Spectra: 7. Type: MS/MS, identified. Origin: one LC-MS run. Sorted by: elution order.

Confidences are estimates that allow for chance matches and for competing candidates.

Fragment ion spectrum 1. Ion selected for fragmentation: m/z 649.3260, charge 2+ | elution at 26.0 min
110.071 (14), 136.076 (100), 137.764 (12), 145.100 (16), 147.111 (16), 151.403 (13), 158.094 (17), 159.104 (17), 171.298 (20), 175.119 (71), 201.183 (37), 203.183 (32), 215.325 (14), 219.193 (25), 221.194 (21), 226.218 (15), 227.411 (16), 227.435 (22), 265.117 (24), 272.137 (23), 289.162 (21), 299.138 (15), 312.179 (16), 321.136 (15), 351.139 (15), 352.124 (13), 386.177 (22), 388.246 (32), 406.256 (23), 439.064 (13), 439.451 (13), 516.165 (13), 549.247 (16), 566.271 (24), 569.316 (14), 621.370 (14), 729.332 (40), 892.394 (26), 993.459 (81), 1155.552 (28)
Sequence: (itraq8)-TYYYNNR (high)
Calculated mass: 1296.6406 Da | Measured neutral mass: 1296.637 Da
Fragment ions: 175.12 y(1) | 289.16 y(2) | 566.27 y(4) | 729.33 y(5) | 892.39 y(6) | 406.26 b(1) | 158.09 y(1)-NH3 | 272.14 y(2)-NH3 | 386.18 y(3)-NH3 | 549.25 y(4)-NH3 | 136.08 imm(Y)

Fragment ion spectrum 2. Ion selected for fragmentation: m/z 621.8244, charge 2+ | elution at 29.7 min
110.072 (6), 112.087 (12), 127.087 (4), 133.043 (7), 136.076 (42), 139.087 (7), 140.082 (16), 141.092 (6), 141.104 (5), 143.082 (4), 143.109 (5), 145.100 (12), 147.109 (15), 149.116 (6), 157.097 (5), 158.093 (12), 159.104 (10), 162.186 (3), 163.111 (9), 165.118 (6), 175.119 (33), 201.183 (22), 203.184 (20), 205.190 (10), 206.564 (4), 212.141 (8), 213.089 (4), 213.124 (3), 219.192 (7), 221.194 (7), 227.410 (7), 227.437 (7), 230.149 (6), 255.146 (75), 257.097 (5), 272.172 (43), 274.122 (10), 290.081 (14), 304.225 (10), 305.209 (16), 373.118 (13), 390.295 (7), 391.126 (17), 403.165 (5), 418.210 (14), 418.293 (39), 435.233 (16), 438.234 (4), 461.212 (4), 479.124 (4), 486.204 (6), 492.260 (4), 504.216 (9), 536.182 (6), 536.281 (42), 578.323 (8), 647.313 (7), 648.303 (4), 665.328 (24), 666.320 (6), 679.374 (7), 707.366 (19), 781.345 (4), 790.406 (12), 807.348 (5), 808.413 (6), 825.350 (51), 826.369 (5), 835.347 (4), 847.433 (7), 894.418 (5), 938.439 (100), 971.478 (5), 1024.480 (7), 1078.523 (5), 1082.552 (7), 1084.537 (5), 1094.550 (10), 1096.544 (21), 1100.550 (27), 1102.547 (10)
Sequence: (itraq8)-IC(cam)ETYPR (high)
Calculated mass: 1241.6381 Da | Measured neutral mass: 1241.634 Da
Fragment ions: 175.12 y(1) | 272.17 y(2) | 435.23 y(3) | 536.28 y(4) | 665.33 y(5) | 825.35 y(6) | 418.29 b(1) | 578.32 b(2) | 707.37 b(3) | 808.41 b(4) | 971.48 b(5) | 158.09 y(1)-NH3 | 255.15 y(2)-NH3 | 418.21 y(3)-NH3 | 647.31 y(5)-H2O | 648.30 y(5)-NH3 | 807.35 y(6)-H2O | 790.41 b(4)-H2O | 390.30 a(1) | 679.37 a(3) | 290.08 internal C(cam)E | 373.12 internal C(cam)ET-H2O | 391.13 internal C(cam)ET | 112.09 imm(R-NH3) | 133.04 imm(C(cam)) | 136.08 imm(Y) | 305.21 cleaved tag

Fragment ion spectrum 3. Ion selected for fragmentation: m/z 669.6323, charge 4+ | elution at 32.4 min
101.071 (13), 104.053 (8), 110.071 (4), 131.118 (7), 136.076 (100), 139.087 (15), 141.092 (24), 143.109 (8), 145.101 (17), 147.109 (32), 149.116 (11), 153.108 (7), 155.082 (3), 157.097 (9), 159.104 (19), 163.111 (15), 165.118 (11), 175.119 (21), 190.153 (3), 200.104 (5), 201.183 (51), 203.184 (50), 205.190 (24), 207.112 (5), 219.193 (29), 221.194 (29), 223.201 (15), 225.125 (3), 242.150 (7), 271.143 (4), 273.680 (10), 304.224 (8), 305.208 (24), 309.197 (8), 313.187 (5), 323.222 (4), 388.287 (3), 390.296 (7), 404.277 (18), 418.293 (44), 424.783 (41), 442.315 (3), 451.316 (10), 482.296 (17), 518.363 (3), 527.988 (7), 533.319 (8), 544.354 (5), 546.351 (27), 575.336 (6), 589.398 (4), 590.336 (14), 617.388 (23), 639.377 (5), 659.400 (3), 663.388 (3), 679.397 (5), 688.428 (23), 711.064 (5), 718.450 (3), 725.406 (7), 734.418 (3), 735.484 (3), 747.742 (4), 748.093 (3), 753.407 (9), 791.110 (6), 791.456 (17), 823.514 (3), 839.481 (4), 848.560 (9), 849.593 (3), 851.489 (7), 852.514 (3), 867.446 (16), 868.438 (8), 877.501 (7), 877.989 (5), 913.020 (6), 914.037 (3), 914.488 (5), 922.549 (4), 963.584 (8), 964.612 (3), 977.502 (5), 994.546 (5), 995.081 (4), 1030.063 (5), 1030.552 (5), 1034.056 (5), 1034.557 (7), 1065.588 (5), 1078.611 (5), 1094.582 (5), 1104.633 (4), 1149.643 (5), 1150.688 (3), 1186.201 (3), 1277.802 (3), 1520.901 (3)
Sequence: (itraq8)-LQAAYAGDK(itraq8)ADDIQK(itraq8)R (high)
Calculated mass: 2674.5170 Da | Measured neutral mass: 2674.500 Da
Fragment ions: 175.12 y(1) | 735.48 y(3) | 848.56 y(4) | 424.78 y(4)++ | 963.58 y(5) | 482.30 y(5)++ | 1078.61 y(6) | 1149.64 y(7) | 575.34 y(7)++ | 527.99 y(8)+++ | 877.50 y(10)++ | 913.02 y(11)++ | 994.55 y(12)++ | 1030.06 y(13)++ | 1065.59 y(14)++ | 753.41 y(15)+++ | 418.29 b(1) | 546.35 b(2) | 617.39 b(3) | 688.43 b(4) | 851.49 b(5) | 1094.58 b(8) | 914.49 b(12)++ | 718.45 y(3)-NH3 | 390.30 a(1) | 518.36 a(2) | 589.40 a(3) | 101.07 imm(Q) | 136.08 imm(Y)

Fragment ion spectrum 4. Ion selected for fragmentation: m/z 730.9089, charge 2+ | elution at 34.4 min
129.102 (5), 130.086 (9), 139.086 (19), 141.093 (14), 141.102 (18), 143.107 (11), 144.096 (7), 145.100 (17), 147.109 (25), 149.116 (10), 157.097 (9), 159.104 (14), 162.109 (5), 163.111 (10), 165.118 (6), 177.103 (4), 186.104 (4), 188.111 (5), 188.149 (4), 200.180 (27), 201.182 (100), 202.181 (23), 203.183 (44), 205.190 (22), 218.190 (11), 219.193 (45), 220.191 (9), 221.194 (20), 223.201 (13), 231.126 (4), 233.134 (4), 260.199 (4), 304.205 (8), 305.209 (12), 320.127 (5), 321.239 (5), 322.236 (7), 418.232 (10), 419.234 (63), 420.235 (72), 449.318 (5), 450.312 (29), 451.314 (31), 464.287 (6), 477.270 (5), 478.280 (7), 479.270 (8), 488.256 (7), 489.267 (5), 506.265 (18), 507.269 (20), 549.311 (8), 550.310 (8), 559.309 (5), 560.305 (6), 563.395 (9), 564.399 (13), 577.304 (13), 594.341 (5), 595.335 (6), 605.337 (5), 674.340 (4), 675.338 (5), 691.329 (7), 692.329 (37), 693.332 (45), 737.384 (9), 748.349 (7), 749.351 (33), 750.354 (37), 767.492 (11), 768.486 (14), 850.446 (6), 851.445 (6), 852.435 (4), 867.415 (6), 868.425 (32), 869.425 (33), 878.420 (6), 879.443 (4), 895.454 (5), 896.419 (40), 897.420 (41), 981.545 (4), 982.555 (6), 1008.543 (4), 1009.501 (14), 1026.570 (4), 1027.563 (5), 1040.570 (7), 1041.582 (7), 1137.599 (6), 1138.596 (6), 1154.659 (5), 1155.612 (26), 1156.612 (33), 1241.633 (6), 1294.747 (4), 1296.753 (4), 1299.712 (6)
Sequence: (itraq8)-DSADGFLK(itraq8) (high)
Calculated mass: 1459.8132 Da | Measured neutral mass: 1459.803 Da
Fragment ions: 451.31 y(1) | 564.40 y(2) | 768.49 y(4) | 1041.58 y(7) | 420.24 b(1) | 507.27 b(2) | 693.33 b(4) | 750.35 b(5) | 897.42 b(6) | 479.27 a(2) | 550.31 a(3) | 869.43 a(6) | 305.21 cleaved tag

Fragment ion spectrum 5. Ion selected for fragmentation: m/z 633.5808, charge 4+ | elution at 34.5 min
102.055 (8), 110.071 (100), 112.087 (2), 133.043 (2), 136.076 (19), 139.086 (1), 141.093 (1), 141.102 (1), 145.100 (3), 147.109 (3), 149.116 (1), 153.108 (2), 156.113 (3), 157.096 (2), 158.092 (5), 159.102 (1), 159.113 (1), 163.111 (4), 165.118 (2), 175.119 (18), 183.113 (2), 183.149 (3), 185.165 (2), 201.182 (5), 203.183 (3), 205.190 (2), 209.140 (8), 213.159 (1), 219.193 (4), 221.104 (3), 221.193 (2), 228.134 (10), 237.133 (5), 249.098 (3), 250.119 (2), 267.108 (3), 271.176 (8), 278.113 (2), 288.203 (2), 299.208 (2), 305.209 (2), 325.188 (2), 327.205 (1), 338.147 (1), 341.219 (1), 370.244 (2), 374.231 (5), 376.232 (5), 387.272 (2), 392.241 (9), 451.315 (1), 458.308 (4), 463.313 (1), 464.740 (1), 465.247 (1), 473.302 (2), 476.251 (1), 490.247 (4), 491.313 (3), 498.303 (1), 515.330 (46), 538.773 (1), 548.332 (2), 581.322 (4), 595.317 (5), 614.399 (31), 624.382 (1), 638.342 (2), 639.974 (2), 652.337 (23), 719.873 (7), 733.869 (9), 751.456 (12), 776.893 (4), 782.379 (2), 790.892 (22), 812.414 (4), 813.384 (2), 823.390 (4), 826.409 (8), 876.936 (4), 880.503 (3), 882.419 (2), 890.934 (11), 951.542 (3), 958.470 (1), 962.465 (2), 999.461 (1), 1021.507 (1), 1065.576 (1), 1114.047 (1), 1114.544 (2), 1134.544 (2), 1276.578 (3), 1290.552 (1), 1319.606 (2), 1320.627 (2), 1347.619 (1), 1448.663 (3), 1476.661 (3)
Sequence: (itraq8)-SVGC(cam)DRPINYNAEHVGAVLR (high)
Calculated mass: 2530.3017 Da | Measured neutral mass: 2530.294 Da
Fragment ions: 175.12 y(1) | 288.20 y(2) | 387.27 y(3) | 458.31 y(4) | 515.33 y(5) | 614.40 y(6) | 751.46 y(7) | 376.23 y(7)++ | 880.50 y(8) | 951.54 y(9) | 1065.58 y(10) | 392.24 b(1) | 491.31 b(2) | 548.33 b(3) | 823.39 b(5) | 490.25 b(6)++ | 538.77 b(7)++ | 595.32 b(8)++ | 652.34 b(9)++ | 733.87 b(10)++ | 790.89 b(11)++ | 826.41 b(12)++ | 890.93 b(13)++ | 639.97 b(14)+++ | 158.09 y(1)-NH3 | 271.18 y(2)-NH3 | 370.24 y(3)-NH3 | 498.30 y(5)-NH3 | 719.87 y(13)-NH3++ | 473.30 b(2)-H2O | 962.47 b(6)-NH3 | 782.38 b(11)-NH3++ | 882.42 b(13)-NH3++ | 1114.05 b(18)-NH3++ | 463.31 a(2) | 157.10 internal VG | 185.17 internal VL-CO | 209.14 internal HV-CO | 213.16 internal VL | 228.13 internal IN | 237.13 internal HV | 249.10 internal EH-H2O | 250.12 internal NY-CO | 267.11 internal EH | 278.11 internal NY | 325.19 internal PIN | 338.15 internal AEH | 341.22 internal GAVL | 102.06 imm(E) | 110.07 imm(H) | 112.09 imm(R-NH3) | 133.04 imm(C(cam)) | 136.08 imm(Y) | 1114.54 b(18)-NH3++ isotope

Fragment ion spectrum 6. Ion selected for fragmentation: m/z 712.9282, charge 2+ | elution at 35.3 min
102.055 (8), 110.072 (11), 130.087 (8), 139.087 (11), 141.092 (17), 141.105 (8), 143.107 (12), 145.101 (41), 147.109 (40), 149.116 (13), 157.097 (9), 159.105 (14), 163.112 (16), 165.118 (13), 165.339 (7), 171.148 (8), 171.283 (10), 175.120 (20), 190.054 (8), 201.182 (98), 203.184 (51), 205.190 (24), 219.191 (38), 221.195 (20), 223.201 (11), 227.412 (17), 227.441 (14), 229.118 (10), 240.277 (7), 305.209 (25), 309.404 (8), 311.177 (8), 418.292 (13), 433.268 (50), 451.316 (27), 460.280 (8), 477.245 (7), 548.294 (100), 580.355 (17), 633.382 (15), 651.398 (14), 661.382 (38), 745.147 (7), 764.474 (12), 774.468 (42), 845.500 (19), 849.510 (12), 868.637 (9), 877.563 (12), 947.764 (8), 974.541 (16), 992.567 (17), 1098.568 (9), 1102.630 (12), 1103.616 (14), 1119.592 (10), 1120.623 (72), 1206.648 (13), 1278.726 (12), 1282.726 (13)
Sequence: (itraq8)-QDLLAEK(itraq8) (high)
Calculated mass: 1423.8496 Da | Measured neutral mass: 1423.842 Da
Fragment ions: 451.32 y(1) | 580.36 y(2) | 651.40 y(3) | 764.47 y(4) | 877.56 y(5) | 433.27 b(1) | 548.29 b(2) | 661.38 b(3) | 774.47 b(4) | 845.50 b(5) | 974.54 b(6) | 633.38 a(3) | 102.06 imm(E) | 305.21 cleaved tag

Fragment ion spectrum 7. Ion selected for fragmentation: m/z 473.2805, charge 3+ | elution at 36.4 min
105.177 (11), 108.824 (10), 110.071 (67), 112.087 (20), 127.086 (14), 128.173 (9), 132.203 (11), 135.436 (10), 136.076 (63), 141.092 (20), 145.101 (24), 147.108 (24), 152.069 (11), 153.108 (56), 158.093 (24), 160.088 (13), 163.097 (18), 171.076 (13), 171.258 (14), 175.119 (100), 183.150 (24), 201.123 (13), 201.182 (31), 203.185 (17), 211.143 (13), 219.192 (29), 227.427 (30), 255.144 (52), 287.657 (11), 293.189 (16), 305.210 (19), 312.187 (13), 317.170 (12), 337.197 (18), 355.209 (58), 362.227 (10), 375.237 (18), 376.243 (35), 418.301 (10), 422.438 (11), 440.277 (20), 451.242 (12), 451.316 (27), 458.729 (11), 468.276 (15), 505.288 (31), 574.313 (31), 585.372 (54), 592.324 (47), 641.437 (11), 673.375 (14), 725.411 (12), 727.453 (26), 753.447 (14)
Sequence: (itraq8)-AESVAAPITVR (high)
Calculated mass: 1416.8243 Da | Measured neutral mass: 1416.820 Da
Fragment ions: 175.12 y(1) | 375.24 y(3) | 585.37 y(5) | 293.19 y(5)++ | 727.45 y(7) | 376.24 b(1) | 505.29 b(2) | 592.32 b(3) | 158.09 y(1)-NH3 | 574.31 b(3)-H2O | 673.38 b(4)-H2O | 112.09 imm(R-NH3) | 305.21 cleaved tag

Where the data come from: The sample under study is from Capra hircus. The enzyme used for digestion was trypsin. Acquired on Q Exactive HF.